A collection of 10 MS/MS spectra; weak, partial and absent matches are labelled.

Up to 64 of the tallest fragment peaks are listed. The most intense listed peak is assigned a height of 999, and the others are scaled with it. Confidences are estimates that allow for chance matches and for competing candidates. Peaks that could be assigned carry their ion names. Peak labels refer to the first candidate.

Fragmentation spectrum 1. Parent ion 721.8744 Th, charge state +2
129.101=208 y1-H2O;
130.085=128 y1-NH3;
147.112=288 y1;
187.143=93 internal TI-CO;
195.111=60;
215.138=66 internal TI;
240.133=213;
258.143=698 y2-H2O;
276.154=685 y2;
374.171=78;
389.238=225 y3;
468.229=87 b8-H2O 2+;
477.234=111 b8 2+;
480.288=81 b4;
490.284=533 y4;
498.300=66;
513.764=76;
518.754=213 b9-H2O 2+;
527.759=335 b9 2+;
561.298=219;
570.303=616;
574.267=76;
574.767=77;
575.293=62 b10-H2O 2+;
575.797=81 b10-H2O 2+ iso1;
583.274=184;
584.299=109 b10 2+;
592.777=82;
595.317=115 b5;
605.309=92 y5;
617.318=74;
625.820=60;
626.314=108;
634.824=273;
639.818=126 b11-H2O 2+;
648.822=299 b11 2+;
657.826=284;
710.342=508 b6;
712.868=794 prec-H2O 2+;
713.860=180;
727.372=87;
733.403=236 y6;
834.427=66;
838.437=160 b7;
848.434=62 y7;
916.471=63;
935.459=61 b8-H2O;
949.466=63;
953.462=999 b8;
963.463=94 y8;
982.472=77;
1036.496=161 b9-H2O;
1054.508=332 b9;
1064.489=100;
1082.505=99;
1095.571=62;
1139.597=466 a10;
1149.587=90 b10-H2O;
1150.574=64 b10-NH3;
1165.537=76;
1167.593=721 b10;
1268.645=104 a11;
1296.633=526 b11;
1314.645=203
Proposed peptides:
- LD[-18.0106]LRDDKDTIEK - moderate, 70%
- LDLRD[-18.0106]DKDTIEK - very weak, 15%

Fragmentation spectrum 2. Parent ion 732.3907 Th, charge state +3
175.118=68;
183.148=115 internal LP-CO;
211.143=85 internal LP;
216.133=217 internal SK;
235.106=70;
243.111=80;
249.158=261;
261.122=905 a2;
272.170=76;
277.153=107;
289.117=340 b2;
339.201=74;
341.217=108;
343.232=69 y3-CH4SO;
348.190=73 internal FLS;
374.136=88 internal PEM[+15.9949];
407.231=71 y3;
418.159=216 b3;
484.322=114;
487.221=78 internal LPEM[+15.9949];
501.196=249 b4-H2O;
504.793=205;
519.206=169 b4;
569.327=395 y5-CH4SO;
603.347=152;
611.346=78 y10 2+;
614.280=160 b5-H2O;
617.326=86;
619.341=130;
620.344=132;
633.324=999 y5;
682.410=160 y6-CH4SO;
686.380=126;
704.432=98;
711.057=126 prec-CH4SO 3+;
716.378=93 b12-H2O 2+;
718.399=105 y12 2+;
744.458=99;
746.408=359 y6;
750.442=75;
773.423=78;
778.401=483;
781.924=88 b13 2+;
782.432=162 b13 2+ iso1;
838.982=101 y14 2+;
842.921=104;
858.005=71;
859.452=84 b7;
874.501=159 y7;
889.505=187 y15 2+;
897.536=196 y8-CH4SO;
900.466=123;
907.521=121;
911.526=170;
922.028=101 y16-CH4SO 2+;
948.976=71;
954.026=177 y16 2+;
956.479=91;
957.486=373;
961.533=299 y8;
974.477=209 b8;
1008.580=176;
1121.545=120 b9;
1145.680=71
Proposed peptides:
- [+26.0157]-DFETLKVDFLSKLPEM[+15.9949]LK - moderate, 75%

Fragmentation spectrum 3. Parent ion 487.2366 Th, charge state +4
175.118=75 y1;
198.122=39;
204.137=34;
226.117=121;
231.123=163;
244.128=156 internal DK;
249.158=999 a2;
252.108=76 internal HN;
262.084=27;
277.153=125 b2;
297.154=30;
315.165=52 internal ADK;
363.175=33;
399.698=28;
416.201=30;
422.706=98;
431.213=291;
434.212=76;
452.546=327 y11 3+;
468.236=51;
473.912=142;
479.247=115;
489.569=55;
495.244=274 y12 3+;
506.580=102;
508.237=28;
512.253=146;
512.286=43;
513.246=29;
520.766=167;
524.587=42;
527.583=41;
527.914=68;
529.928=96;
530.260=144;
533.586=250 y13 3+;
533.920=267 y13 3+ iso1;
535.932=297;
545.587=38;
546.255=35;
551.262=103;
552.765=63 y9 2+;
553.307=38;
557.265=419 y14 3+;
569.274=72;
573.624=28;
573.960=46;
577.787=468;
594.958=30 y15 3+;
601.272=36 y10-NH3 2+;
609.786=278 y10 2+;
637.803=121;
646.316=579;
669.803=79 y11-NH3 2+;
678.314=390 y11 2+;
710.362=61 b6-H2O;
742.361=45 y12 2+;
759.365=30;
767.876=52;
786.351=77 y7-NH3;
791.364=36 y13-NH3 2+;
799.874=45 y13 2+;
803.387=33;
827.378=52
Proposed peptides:
- YIADKHNM[+57.0215]LGGC[+57.0215]PKER - weak, 40%
- YIADKHNMLGGC[+57.0215]PK[+57.0215]ER - very weak, 25%

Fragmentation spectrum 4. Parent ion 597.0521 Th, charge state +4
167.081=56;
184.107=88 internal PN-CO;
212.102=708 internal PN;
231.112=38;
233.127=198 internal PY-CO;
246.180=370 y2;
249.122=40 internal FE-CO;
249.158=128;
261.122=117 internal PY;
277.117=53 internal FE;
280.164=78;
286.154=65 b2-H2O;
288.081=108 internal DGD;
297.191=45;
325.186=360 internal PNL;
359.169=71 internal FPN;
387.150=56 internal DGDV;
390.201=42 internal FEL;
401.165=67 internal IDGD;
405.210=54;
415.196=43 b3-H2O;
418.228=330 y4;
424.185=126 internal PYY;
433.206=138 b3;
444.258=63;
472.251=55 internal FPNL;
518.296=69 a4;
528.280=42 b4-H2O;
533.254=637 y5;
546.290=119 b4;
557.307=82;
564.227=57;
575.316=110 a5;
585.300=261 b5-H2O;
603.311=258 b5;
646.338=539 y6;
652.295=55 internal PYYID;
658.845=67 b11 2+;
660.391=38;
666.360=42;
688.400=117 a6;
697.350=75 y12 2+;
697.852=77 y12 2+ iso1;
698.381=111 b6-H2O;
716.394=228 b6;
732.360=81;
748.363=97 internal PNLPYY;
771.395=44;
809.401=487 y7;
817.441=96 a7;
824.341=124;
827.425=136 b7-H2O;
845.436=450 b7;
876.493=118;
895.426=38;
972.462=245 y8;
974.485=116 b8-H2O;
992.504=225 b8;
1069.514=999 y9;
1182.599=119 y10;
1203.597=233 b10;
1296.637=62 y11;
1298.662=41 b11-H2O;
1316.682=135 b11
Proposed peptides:
- [+27.9949]-KFELGLEFPNLPYYIDGDVK - strong, 85%
Modified residues: formylation on the N-terminus
Mass error: -6.2 ppm
Intensity explained: 89%
Protein's organism: Schistosoma japonicum

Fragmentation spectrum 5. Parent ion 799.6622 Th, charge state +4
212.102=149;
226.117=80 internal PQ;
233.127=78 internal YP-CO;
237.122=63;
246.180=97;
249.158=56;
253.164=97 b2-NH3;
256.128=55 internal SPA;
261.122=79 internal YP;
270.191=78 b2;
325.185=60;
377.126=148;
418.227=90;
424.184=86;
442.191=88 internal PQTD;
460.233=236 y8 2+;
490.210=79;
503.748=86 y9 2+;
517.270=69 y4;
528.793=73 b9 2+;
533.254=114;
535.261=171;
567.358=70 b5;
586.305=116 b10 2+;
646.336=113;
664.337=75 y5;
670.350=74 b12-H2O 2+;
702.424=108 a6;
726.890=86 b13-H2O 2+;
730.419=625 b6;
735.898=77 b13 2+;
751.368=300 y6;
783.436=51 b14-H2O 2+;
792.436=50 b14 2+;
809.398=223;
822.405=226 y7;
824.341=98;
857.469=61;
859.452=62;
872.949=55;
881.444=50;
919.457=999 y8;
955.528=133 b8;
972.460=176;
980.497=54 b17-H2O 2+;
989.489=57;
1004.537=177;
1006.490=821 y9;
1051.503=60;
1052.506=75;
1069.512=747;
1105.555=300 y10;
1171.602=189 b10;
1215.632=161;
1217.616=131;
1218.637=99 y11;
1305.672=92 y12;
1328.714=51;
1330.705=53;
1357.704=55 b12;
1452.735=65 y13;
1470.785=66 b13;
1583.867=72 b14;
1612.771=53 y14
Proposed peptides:
- LRPLSYPQTDVSLIC[+57.0215]FSLVSPASFENVR - moderate, 75%

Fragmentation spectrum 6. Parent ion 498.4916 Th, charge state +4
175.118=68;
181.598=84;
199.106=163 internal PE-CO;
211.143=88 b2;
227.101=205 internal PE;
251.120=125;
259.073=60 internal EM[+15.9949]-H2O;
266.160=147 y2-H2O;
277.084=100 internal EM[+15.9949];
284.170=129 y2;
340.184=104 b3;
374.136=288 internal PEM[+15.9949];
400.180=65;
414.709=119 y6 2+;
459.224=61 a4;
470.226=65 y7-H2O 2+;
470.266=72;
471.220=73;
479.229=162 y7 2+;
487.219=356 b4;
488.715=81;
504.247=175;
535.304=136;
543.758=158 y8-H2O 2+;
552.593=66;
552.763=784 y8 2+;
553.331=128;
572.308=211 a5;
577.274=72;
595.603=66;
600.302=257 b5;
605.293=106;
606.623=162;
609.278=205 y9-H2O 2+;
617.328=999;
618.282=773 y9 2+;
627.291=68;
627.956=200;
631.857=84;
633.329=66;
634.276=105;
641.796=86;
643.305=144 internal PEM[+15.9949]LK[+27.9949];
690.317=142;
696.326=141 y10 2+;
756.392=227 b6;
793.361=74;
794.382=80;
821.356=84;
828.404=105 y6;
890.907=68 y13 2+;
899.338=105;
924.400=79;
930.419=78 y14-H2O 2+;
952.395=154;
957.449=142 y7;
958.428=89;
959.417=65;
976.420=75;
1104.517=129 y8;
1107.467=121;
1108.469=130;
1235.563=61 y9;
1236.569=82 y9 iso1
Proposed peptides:
- LPEM[+15.9949]LK[+27.9949]MFEDRLC[+57.0215]HK - strong, 90%
Modified residues: oxidation on M4, formylation on K6 and carbamidomethylation on C13
Mass error: -5.1 ppm
Intensity explained: 57%
Protein's organism: Schistosoma japonicum

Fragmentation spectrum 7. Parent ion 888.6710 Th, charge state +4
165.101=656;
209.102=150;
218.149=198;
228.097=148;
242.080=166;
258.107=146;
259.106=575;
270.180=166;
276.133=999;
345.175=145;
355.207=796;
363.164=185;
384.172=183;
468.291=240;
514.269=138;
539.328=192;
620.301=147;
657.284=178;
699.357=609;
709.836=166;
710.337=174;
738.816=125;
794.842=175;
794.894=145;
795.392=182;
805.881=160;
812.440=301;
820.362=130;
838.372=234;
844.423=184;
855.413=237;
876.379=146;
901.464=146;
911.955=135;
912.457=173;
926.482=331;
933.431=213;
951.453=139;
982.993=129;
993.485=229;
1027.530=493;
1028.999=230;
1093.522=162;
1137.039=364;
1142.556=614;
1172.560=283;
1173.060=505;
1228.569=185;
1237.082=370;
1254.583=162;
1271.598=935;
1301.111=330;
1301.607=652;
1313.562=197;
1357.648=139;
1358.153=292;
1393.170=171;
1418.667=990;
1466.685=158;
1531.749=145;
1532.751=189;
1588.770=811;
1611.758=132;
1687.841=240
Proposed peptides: no reliable match

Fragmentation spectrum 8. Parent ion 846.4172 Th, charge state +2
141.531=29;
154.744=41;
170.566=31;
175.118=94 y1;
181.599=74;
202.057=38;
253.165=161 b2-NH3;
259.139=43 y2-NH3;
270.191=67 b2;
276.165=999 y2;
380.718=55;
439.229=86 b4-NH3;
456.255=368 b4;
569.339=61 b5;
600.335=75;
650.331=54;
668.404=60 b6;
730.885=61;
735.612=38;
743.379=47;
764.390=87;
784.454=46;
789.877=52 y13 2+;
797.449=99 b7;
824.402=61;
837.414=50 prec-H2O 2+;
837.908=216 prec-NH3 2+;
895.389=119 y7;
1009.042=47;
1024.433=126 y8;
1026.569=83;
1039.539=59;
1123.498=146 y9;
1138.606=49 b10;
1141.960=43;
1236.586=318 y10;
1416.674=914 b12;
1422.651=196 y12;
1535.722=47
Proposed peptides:
- IRADIVENQVM[+31.9898]DTR - strong, 85%
Modified residues: dioxidation on M11
Mass error: -6.5 ppm
Intensity explained: 81%
Protein's organism: Mus musculus

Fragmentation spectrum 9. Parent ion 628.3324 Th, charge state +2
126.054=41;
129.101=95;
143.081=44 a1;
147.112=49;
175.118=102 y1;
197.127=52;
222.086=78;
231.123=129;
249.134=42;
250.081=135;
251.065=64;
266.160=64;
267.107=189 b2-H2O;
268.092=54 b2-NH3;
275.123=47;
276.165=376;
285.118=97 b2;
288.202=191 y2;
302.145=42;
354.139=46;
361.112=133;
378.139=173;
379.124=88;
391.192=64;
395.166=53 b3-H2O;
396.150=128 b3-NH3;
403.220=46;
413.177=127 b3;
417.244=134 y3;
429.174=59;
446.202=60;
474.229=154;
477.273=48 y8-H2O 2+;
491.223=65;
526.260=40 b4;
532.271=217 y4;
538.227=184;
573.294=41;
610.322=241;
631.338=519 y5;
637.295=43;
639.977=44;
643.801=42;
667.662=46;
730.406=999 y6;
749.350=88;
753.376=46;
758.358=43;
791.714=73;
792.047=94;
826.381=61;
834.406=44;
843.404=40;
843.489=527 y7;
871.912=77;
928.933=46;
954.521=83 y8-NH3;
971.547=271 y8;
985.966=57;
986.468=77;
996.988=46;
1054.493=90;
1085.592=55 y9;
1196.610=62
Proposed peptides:
- [+42.0106]-QNQIVVDEIR - strong, 85%
Modified residues: acetylation on the N-terminus
Mass error: -5.2 ppm
Intensity explained: 51%
Protein's organism: Mus musculus

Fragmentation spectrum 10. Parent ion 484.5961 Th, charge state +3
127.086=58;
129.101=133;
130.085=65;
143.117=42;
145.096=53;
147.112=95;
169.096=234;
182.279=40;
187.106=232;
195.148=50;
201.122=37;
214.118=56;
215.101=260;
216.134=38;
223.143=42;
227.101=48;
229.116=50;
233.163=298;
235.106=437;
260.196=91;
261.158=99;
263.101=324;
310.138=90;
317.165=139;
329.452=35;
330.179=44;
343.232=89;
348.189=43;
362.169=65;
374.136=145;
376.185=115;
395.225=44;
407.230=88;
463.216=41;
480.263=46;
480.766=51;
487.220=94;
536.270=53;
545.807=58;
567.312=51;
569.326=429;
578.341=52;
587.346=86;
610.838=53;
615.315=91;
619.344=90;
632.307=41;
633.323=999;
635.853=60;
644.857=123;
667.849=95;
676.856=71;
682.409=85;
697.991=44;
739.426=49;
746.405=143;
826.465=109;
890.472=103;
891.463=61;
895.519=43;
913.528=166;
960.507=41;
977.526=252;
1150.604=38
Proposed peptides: unknown

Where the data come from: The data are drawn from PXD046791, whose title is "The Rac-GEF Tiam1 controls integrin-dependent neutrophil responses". Source organism: Mus musculus. The sample: material: neutrophils; treatment: fMLP; bait GST-Rac1-G15A; extract: GST-Rac1-G15A pull-down, high-pH reversed-phase fractions. The protease here was trypsin. Mass spectrometer Orbitrap Fusion Lumos, fragmentation HCD.